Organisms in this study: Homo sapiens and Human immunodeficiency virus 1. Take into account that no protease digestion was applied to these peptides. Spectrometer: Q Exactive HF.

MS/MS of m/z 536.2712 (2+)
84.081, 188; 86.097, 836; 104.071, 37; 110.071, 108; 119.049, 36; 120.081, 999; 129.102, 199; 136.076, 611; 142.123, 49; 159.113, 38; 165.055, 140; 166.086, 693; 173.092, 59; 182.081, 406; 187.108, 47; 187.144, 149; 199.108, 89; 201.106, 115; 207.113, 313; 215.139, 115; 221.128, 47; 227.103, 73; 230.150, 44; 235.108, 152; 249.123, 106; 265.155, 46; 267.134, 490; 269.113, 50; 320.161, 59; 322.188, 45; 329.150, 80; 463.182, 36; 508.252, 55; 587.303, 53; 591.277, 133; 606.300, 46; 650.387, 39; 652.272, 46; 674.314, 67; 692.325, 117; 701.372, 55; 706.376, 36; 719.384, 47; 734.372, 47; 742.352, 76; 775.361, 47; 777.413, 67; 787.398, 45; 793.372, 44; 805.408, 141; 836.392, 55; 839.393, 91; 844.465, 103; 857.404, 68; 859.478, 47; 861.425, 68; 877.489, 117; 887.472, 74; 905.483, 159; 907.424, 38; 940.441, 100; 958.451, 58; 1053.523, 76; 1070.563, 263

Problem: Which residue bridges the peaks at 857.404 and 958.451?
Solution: Delta = 101.047; match: threonine (T) (residue mass 101.048).

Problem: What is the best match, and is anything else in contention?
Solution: ITKEDFATF, 99%

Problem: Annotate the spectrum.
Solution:
84.081 → imm(K-NH3)
86.097 → imm(L/I)
120.081 → imm(F)
166.086 → y1+
173.092 → int(AT)
187.144 → a2+
215.139 → b2+
230.150 → int(TK)
249.123 → y2-H2O+
267.134 → y2+
320.161 → y3-H2O+
463.182 → int(EDFA)
587.303 → b5+
706.376 → a6+
734.372 → b6+
777.413 → a7+
787.398 → b7-H2O+
805.408 → b7+
839.393 → y7-H2O+
857.404 → y7+
940.441 → y8-H2O+
958.451 → y8+
Probably mixed in: PEGHGKISVF (2+, m/z 535.79): b2+ 227.103, y2+ 265.155, b6+ 606.300, y6+ 650.387, b7+ 719.384, y8+ 844.465, b9+ 905.483